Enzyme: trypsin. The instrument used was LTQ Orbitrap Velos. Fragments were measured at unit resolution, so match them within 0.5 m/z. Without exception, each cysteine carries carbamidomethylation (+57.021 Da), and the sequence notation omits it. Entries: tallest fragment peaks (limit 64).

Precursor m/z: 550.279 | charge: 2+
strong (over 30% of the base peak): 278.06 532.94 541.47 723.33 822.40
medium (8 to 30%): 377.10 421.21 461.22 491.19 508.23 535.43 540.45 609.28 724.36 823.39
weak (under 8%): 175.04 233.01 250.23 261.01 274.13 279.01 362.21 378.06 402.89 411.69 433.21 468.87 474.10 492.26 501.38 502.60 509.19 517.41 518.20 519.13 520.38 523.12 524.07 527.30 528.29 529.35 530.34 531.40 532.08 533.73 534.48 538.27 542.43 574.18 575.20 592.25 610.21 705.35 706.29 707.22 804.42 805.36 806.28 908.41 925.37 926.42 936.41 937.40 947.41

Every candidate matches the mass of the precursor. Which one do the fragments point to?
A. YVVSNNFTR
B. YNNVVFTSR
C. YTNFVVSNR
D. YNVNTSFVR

D.

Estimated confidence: very high
Assigned peaks: y1 (175.04); b2-NH3 (261.01); y2 (274.13); b2 (278.06); b3 (377.10); b3 iso1 (378.06); y7²⁺ (411.69); y3 (421.21); b4-NH3 (474.10); b4 (491.19); b4 iso1 (492.26); y4 (508.23); y4 iso1 (509.19); precursor-H2O²⁺ (541.47); b5-H2O (574.18); b5-NH3 (575.20); y5 (609.28); y5 iso1 (610.21); y6-H2O (705.35); y6-NH3 (706.29); y6-NH3 iso1 (707.22); y6 (723.33); y6 iso1 (724.36); y7-H2O (804.42); y7-NH3 (805.36); y7-NH3 iso1 (806.28); y7 (822.40); y7 iso1 (823.39); b8-NH3 (908.41); b8 (925.37); b8 iso1 (926.42); y8 (936.41); y8 iso1 (937.40)